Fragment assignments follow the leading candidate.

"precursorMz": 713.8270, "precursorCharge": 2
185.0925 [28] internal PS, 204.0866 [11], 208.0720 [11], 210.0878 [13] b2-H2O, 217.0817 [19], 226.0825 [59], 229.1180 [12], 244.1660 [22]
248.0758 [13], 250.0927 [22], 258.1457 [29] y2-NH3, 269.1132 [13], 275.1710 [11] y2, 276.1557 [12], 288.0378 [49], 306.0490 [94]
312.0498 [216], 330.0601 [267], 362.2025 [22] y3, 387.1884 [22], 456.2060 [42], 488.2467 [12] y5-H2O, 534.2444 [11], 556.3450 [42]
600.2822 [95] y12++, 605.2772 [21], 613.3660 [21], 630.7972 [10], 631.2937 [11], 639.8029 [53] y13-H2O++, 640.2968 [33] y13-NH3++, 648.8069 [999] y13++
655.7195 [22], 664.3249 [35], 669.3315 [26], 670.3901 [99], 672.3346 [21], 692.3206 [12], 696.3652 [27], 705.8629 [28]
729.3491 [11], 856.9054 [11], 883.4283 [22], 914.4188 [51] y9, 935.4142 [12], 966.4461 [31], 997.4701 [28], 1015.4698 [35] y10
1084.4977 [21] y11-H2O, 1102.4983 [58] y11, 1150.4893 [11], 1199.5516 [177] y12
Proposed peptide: [Carbamyl]-SPPSTGSTYGSSQK
ID confidence: very high, 99%
Chemical formula: C58H91N17O25
Mass error: +1.6 ppm
Share of listed intensity explained: 54%
Precursor neutral mass: 1425.639 Da

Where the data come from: The sample derives from Homo sapiens. The sample: run type: fraction series; material: cell lysate tryptic digest; method: 2D SCX-RP UHPLC-MS/MS, short gradients; fraction: SCX flow-through. enzyme=trypsin. The technique used to fragment the peptides was HCD.